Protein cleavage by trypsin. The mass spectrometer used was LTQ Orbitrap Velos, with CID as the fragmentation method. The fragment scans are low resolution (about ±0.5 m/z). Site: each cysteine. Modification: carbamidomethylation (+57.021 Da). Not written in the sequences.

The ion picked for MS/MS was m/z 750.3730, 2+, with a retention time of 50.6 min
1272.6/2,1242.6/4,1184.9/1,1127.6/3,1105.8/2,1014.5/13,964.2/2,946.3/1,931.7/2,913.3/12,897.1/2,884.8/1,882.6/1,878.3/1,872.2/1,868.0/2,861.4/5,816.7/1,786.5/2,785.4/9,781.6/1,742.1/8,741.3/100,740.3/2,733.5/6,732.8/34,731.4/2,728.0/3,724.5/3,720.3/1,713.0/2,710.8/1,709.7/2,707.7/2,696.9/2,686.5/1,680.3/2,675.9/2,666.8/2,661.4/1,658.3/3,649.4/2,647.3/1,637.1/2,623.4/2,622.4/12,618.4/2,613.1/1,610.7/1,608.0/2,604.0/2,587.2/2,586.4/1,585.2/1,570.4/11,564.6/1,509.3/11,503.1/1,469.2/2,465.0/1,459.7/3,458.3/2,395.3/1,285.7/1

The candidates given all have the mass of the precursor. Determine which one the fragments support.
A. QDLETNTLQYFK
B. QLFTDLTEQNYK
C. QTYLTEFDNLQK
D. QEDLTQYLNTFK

Candidate D, QEDLTQYLNTFK.

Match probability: 0.99
Ion assignments:
parent-H2O(2+)	741.3
y8	1014.5
y7	913.3
y5	622.4
y4	509.3
y6	785.4
b7-NH3	861.4
y10	1242.6
y9	1127.6
y6 13C	786.5
y5 13C	623.4